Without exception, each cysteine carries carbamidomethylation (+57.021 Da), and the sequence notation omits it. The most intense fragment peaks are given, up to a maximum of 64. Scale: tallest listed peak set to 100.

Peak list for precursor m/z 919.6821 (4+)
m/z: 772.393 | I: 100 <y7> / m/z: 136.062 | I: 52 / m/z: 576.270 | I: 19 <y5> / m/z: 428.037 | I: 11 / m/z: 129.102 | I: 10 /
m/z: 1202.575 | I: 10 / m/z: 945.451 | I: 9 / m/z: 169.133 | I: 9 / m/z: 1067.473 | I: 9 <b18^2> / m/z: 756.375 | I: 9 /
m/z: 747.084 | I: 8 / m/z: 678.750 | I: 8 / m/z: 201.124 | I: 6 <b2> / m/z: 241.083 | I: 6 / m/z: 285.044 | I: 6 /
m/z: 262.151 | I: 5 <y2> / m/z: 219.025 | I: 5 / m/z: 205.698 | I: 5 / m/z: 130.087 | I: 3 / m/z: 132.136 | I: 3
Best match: ISLDKDENEIEHHNEENSLVEQETAPVGQESR
Confidence: low, 60%
Other candidates: something else (low, 40%)
Observed mass: 3674.699 Da

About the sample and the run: Sample conditions: organism: Bacillus sp. Digestion protease: trypsin.